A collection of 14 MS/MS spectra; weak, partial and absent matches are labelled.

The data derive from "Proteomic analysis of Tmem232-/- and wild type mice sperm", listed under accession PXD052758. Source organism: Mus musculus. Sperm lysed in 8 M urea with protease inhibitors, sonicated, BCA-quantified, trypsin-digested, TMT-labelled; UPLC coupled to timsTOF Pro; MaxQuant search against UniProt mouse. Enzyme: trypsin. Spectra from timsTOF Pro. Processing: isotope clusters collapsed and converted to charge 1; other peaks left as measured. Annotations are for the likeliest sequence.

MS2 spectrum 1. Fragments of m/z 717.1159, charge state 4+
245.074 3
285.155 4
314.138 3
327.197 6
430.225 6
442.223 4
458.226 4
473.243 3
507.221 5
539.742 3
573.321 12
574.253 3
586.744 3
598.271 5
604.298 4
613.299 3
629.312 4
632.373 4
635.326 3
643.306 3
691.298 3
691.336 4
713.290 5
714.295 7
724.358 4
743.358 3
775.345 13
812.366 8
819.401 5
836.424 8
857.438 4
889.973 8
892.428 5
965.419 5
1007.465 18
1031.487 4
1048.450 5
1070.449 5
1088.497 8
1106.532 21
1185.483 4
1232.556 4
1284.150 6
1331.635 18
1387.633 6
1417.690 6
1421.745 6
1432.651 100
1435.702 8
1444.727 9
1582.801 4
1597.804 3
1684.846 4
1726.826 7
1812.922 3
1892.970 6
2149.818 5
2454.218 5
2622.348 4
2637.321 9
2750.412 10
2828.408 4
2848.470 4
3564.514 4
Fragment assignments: 573.321 [y5], 819.401 [b8-NH3], 836.424 [b8], 1088.497 [b10], 1232.556 [b12], 1331.635 [b13], 1421.745 [y12], 1444.727 [b14], 1892.970 [y17], 2637.321 [y24], 2750.412 [y25]
Call: DLALHQTGHN(+0.98)SGVIHSGIYYKPESLK (prob. 0.75)

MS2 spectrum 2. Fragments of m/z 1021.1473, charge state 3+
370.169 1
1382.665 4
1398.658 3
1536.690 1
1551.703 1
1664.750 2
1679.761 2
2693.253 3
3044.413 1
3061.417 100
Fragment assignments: 370.169 [b5], 1382.665 [y16], 1551.703 [b18], 1679.761 [b20], 3061.417 [p]
Call: GPSGAP(+15.99)GP(+15.99)DGNKGEAGAVGAPGSAGASGP(+15.99)GGLPGER (prob. 0.10) / GPSGAP(+15.99)GP(+15.99)DGNKGEAGAVGAP(+15.99)GSAGASGPGGLPGER (prob. 0.10) / GPSGAP(+15.99)GP(+15.99)DGNKGEAGAVGAPGSAGASGPGGLP(+15.99)GER (prob. 0.10)
The fragments leave the site open.

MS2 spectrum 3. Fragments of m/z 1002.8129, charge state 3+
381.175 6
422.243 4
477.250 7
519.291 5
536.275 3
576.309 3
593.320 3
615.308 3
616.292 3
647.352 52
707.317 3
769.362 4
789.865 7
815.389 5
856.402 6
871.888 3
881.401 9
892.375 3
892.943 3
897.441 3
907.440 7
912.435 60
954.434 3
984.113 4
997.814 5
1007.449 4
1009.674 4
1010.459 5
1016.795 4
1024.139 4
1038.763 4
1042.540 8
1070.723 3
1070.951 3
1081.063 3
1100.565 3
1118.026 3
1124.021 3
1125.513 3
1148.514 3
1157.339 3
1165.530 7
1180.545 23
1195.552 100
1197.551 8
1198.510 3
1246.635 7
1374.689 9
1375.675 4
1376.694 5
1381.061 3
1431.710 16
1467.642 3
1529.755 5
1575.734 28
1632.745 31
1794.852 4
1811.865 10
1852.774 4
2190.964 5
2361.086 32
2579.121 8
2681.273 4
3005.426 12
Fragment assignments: 422.243 [b5], 477.250 [internal PGPPGA], 519.291 [b6], 576.309 [b7], 647.352 [b8], 815.389 [y9], 871.888 [y19-H2O(2+)], 912.435 [y10], 954.434 [y20(2+)], 1042.540 [b12], 1124.021 [y24(2+)], 1180.545 [y25(2+)], 1195.552 [y13], 1246.635 [b14], 1374.689 [b15], 1431.710 [b16], 1575.734 [y17], 1632.745 [y18], 1794.852 [b20-NH3], 1811.865 [b20]
Call: GLPGPPGAP(+15.99)GPQGFQGPPGEPGEPGGSGPMGPR (prob. 0.40)

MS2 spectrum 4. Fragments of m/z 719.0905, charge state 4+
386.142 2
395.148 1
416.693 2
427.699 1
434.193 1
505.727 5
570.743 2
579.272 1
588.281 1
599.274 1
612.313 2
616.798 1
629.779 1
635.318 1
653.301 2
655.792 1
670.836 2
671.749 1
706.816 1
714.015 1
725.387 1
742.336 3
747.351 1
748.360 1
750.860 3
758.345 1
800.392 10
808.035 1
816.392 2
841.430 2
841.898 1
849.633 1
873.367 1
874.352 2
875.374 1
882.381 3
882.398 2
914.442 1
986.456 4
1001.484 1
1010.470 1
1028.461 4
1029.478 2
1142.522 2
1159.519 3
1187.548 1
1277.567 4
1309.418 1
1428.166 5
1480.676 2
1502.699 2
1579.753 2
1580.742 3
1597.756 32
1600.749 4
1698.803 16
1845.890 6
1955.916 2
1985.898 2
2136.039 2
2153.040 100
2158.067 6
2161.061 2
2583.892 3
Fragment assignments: 505.727 [b9-H2O(2+)], 579.272 [b5], 588.281 [b10(2+)], 612.313 [internal PC(+57.02)QLL], 629.779 [b11-H2O(2+)], 670.836 [y12(2+)], 742.336 [b6], 750.860 [y13(2+)], 758.345 [y7], 873.367 [y8], 882.398 [b8-H2O], 914.442 [y16-H2O(2+)], 986.456 [y9], 1010.470 [b9-H2O], 1028.461 [b9], 1029.478 [y18-NH3(2+)], 1579.753 [y14-H2O], 1580.742 [y14-NH3], 1597.756 [y14], 1698.803 [y15], 1845.890 [y16], 1955.916 [y17-H2O]
Call: KYESAYGTQFTPC(+57.02)QLLLDHANN(+0.98)SSK (prob. 0.45) / KYESAYGTQFTPC(+57.02)QLLLDHAN(+0.98)NSSK (prob. 0.40)
The fragments leave the site open.
Organism: Mus musculus

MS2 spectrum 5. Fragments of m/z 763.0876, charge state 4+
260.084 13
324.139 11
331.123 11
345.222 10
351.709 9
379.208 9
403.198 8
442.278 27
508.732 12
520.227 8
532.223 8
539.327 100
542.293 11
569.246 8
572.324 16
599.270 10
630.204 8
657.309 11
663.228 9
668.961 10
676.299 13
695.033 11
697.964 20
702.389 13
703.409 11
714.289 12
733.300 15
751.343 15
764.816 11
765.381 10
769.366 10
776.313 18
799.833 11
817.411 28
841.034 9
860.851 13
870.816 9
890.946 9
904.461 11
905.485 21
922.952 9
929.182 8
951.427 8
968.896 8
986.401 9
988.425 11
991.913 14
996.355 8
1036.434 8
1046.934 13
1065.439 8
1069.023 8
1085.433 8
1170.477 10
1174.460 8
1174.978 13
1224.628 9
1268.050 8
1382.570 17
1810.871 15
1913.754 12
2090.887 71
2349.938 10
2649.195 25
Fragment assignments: 260.084 [b3], 331.123 [b4], 345.222 [y3], 442.278 [y4], 539.327 [y5], 702.389 [y6], 817.411 [y7], 1174.460 [b22(2+)], 1268.050 [y22(2+)], 2090.887 [y18]
Call: SGDAAIVDMVP(+15.99)GKPMC(+57.02)VESFSDYPPLGR and a calcium ion in place of two protons (+37.947 Da), position not fixed by the fragments (prob. 0.30) / SGDAAIVDMVPGKPM(+15.99)C(+57.02)VESFSDYPPLGR + a calcium ion in place of two protons (+37.947 Da) (site open) (prob. 0.05)
The fragments leave the site open.

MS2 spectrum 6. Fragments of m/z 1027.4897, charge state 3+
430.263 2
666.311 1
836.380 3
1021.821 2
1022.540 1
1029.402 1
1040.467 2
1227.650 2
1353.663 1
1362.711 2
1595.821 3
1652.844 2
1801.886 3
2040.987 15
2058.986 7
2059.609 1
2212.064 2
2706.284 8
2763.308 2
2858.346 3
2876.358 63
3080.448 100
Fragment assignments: 1021.821 [p-NH3(3+)], 1040.467 [b11], 1227.650 [y11], 1595.821 [y15], 1652.844 [y16], 2040.987 [y20], 2706.284 [y27], 2763.308 [y28], 2858.346 [y29-H2O], 2876.358 [y29], 3080.448 [p]
Call: GFP(+15.99)GP(+15.99)P(+15.99)GPDGLP(+15.99)GSMGPP(+15.99)GTPSVDHGFLVTR (prob. 0.35)

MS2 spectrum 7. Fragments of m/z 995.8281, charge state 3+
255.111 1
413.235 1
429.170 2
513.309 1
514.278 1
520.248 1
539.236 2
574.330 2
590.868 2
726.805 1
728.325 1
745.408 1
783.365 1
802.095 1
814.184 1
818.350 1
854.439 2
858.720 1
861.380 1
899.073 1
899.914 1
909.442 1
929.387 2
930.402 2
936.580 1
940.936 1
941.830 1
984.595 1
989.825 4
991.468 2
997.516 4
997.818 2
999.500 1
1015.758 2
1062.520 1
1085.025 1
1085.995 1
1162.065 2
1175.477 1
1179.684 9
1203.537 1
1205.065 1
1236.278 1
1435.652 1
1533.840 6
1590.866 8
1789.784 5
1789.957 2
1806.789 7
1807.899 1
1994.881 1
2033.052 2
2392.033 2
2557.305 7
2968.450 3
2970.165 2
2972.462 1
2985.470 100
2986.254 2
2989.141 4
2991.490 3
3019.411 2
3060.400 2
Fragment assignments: 429.170 [b5], 513.309 [y11(2+)], 574.330 [y6], 989.825 [p-H2O(3+)], 1085.995 [b24(2+)], 1179.684 [y13], 1533.840 [y17], 1590.866 [y18], 1789.957 [y20], 1806.789 [b20], 2557.305 [y28], 2985.470 [p]
Call: GDAGQP(+15.99)GEKGP(+15.99)P(+15.99)GAQGPP(+15.99)GSPGPLGIAGLTGAR (prob. 0.35)

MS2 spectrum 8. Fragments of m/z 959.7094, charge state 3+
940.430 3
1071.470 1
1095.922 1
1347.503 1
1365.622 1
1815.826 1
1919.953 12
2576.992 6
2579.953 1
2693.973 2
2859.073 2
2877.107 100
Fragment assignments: 940.430 [y8], 1071.470 [y9], 1095.922 [y19(2+)], 2576.992 [y22], 2877.107 [p]
Call: GKDPC(+57.02)EEEC(+57.02)PGSSMGYMSQSAQYEK and a sodium ion in place of a proton (+21.982 Da), position not fixed by the fragments (prob. 0.40)

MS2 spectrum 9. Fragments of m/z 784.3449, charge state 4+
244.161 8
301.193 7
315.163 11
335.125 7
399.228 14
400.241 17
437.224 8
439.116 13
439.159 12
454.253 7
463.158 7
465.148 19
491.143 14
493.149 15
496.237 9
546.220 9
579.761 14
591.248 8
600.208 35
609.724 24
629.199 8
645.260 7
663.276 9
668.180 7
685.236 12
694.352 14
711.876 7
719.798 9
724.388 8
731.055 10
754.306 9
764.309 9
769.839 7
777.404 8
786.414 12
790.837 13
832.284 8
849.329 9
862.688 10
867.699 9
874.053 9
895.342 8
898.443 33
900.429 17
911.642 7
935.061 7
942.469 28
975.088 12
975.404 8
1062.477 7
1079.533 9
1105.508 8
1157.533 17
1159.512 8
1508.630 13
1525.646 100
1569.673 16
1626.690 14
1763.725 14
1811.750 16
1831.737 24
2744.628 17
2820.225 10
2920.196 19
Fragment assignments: 301.193 [y3], 496.237 [b10(2+)], 900.429 [y8], 1157.533 [y10], 1159.512 [b12-H2O], 1508.630 [y27-NH3(2+)], 1811.750 [y15-H2O], 2920.196 [y26]
Call: TLTSGGHAEHEGKPYC(+57.02)N(+0.98)HPC(+57.02)YSAMFGPK (prob. 0.50) / TLTSGGHAEHEGKPYC(+57.02)NHPC(+57.02)YSAMFGPK picked at isotope +1 (prob. 0.05)
The extra dalton could be deamidation or an isotope peak.

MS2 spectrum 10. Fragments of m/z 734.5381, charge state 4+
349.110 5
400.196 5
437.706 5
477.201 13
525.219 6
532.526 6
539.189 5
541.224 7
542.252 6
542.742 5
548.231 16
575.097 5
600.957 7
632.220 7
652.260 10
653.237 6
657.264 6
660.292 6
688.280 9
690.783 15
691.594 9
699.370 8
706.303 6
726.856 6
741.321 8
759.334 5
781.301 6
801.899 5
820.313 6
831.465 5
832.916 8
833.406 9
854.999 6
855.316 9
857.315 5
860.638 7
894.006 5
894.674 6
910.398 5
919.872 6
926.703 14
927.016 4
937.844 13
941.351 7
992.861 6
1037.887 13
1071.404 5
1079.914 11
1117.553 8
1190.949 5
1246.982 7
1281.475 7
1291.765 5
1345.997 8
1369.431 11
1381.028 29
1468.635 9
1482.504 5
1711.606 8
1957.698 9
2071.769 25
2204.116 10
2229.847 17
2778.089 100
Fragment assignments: 541.224 [b6-H2O], 688.280 [b7-H2O], 706.303 [b7], 759.334 [b8-H2O], 1071.404 [y18-NH3(2+)], 1079.914 [y18(2+)], 1281.475 [y22-NH3(2+)], 1369.431 [y11], 1482.504 [y12], 1957.698 [y16-NH3], 2071.769 [y17], 2229.847 [y19]
Call: ASPTSDFASPTYDLISSGC(+57.02)C(+57.02)QDETC(+57.02)K with a calcium ion in place of two protons (+37.947 Da) (unlocalised) (prob. 0.40)

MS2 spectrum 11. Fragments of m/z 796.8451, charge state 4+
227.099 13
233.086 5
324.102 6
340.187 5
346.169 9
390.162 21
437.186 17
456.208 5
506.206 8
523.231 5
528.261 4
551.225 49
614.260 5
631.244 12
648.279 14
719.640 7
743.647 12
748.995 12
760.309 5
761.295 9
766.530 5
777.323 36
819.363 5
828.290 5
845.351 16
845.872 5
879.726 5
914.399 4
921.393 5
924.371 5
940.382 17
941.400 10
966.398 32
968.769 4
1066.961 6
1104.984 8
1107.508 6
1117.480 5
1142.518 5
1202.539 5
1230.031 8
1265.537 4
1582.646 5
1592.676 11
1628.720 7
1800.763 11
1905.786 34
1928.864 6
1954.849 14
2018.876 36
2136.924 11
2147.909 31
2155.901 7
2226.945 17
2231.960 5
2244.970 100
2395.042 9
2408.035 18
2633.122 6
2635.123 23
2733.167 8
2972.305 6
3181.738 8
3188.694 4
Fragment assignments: 324.102 [b2], 340.187 [internal PEL], 437.186 [b3], 523.231 [a4], 551.225 [b4], 631.244 [b5-NH3], 648.279 [b5], 748.995 [y19(3+)], 760.309 [b6-NH3], 777.323 [b6], 845.351 [y14(2+)], 940.382 [b7], 966.398 [y8], 1592.676 [b13], 1800.763 [y15-H2O], 1905.786 [y16], 2018.876 [y17], 2147.909 [y18], 2226.945 [y19-H2O], 2244.970 [y19], 2408.035 [y20]
Call: YC(+57.02)LNPEYPELSEPTHNHHPHN(+0.98)YYNSA (prob. 0.45) / YC(+57.02)LNPEYPELSEPTHNHHPHNYYN(+0.98)SA (prob. 0.40)
The fragments leave the site open.
Organism: Mus musculus

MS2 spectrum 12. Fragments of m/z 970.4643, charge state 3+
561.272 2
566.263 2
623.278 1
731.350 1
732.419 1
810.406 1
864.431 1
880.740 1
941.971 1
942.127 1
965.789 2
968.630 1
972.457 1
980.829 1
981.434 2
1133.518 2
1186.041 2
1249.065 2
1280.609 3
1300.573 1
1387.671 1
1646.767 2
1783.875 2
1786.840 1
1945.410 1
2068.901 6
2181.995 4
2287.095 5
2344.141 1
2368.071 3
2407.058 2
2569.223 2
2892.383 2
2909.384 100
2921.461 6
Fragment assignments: 566.263 [b6], 623.278 [b7], 732.419 [y6], 941.971 [y17(2+)], 1280.609 [b14], 1646.767 [b18], 1783.875 [y16], 2287.095 [y21], 2344.141 [y22], 2569.223 [y24], 2909.384 [p]
Call: GPEGPQGPP(+15.99)GHVGPPGPDEC(+57.02)EILDIIMK (prob. 0.35)

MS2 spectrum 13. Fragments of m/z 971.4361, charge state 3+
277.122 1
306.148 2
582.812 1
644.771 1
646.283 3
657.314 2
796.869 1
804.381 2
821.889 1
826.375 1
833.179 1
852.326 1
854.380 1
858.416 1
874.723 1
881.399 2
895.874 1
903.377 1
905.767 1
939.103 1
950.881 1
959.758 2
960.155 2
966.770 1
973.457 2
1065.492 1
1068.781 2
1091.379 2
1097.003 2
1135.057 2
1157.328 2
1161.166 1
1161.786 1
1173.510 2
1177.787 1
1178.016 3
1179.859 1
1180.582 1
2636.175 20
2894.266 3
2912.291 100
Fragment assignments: 277.122 [b2], 644.771 [y10(2+)], 646.283 [b6], 657.314 [y5], 854.380 [b8], 1065.492 [y18(2+)], 1173.510 [y9], 2636.175 [y23], 2912.291 [p]
Call: FEPGQSHAGVVQYSHN(+0.98)QMQEHVDMR (prob. 0.75) / FEPGQSHAGVVQ(+0.98)YSHNQMQEHVDMR (prob. 0.05)
The fragments leave the site open.
Organism: Mus musculus

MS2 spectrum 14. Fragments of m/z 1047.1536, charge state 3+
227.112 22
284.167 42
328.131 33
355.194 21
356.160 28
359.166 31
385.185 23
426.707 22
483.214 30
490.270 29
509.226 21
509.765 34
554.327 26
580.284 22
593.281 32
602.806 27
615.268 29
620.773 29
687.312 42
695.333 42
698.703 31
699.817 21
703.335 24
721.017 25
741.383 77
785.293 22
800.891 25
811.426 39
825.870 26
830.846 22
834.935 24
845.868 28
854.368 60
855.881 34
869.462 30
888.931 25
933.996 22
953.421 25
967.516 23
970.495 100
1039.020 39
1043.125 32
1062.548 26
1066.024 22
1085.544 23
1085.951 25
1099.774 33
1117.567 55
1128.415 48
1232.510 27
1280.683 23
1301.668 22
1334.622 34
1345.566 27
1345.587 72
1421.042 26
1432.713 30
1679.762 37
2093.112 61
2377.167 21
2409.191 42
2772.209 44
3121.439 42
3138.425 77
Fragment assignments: 284.167 [y2], 359.166 [b4-H2O], 426.707 [y8-NH3(2+)], 602.806 [y11(2+)], 699.817 [b13-H2O(2+)], 741.383 [y7], 845.868 [b15-NH3(2+)], 854.368 [b15(2+)], 869.462 [y8], 888.931 [y16-H2O(2+)], 970.495 [y9], 1117.567 [y10], 1232.510 [b11], 1345.587 [b12], 1432.713 [y13]
Call: AYAAN(+0.98)SHQEQMLAQYVESFTQGSIEAHK (prob. 0.50) / AYAANSHQEQ(+0.98)MLAQYVESFTQGSIEAHK (prob. 0.20) / AYAANSHQ(+0.98)EQMLAQYVESFTQGSIEAHK (prob. 0.20)
The fragments leave the site open.